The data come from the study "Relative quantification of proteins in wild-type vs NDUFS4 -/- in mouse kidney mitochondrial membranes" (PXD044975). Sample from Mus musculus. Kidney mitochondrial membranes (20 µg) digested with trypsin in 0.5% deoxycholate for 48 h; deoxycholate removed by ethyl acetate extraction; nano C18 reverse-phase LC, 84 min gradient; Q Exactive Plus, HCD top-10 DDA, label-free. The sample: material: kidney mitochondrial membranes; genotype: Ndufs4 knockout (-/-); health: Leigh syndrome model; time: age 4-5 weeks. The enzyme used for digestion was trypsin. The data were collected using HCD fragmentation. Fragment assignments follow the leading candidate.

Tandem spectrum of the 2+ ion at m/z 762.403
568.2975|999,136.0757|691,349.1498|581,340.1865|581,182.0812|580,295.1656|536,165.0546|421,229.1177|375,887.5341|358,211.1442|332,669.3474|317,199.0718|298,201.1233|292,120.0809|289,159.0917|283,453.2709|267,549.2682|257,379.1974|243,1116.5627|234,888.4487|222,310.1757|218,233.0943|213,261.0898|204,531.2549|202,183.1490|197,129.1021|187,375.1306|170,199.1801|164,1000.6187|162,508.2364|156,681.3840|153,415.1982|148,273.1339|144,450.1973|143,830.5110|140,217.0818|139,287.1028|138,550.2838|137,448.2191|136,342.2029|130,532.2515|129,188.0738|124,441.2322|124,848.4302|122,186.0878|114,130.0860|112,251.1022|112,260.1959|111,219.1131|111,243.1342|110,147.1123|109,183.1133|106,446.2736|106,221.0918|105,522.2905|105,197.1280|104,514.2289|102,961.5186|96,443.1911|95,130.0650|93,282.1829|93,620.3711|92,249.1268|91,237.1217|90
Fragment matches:
y1	182.0812
y2	295.1656
b2	221.0918
b3	349.1498
b4	448.2191
b5	549.2682
b8	888.4487
b10	1116.5627
b5-H2O	531.2549
internal PLE	340.1865
internal IDI	342.2029
internal TPLE	441.2322
internal PLEI	453.2709
internal PLEID	568.2975
internal PLEIDI	681.3840
immonium Y	136.0757
Peptide call: YGQVTPLEIDILY, 0.99
Mods: none | Molecular formula: C72H110N14O22 | Monoisotopic mass: 1522.7919 Da | Explained intensity: 41% | Source protein: Electrogenic aspartate/glutamate antiporter SLC25A12, mitochondrial (Slc25a12, Q8BH59) | Position in protein: 260-272 | Taxon: Mus musculus | Neutral mass: 1522.791 Da